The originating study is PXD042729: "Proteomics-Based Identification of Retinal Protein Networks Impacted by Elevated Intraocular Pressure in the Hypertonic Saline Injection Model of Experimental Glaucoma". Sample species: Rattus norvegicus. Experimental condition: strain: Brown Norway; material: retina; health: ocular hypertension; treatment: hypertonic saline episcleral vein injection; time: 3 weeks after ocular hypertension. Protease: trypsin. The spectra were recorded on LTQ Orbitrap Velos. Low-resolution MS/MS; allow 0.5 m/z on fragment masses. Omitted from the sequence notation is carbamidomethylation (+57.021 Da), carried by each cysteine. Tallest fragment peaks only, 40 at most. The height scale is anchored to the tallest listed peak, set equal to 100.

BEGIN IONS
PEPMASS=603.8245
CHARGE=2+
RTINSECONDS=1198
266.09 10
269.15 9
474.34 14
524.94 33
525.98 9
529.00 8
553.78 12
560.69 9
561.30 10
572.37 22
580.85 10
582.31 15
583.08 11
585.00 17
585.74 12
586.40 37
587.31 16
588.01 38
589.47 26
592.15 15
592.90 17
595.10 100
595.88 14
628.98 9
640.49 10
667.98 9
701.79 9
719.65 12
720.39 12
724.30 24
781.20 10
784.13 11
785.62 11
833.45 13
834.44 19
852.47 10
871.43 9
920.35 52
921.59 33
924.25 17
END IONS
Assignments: y4 = 474.34 | y5 +D = 589.47 | y6 +M = 720.39 | y7 +L = 833.45 | y8 +S = 920.35 | y9²⁺ +K = 524.94 | b3-H2O = 269.15 | a8 = 834.44 | p-H2O²⁺ = 595.10
Leading candidate: GTKSLMDEVVK 0.99
Modified residues: none
Chemical formula: C51H91N13O18S
Calculated monoisotopic mass: 1205.6326 Da
Error: +1.6 ppm
Share of listed intensity explained: 38%
Bond coverage: 6 of 10
From protein: Phosphoglycerate kinase 1 (Pgk1, P16617)
Location: 351-361
Protein's organism: Rattus norvegicus
Precursor neutral mass: 1205.634 Da
Order taken from the database: G1-T2, E8-K11